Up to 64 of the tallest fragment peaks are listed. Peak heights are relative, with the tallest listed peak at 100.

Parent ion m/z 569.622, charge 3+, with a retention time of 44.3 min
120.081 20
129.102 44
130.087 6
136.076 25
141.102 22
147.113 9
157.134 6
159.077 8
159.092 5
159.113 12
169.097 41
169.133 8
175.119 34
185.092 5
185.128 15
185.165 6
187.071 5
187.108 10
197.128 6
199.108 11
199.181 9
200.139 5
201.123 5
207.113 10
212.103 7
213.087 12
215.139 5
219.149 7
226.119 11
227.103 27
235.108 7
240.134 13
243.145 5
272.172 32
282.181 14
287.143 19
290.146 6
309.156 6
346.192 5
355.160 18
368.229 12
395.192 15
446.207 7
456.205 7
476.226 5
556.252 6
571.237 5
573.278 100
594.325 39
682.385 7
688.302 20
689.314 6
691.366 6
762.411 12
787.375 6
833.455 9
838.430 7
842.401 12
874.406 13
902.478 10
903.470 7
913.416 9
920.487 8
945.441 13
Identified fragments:
- y4, 573.278
- b6, 594.325
- y1, 175.119
- y5, 688.302
- y4^2+, 287.143
- internal-PAPE, 395.192
- internal-APA, 240.134
- y8, 945.441
- y7, 874.406
- b8, 762.411
- b4, 368.229
- b10-H2O, 902.478
- b9, 833.455
- b10, 920.487
- y6, 787.375
- y2, 290.146
- y4-NH3, 556.252
- b2, 200.139
- y3, 476.226
- Imm-W, 159.092
- b7^2+, 346.192
Rank 1: KAPAPEPAASVDPWDR
Estimated confidence: secure
PTMs: none | Formula: C76H115N21O24 | Matched intensity: 41% | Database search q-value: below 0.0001 | Organism: Myxococcus xanthus | Precursor neutral mass: 1705.844 Da | Stretches of unproven order: K1-A2, P3-A4, P5-E6

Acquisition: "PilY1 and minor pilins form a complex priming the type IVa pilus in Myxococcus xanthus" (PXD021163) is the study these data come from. Sample organism: Myxococcus xanthus DK 1622. Sample conditions: strain: DK1622 derivative. Digestion was done with trypsin. Source instrument: Q Exactive.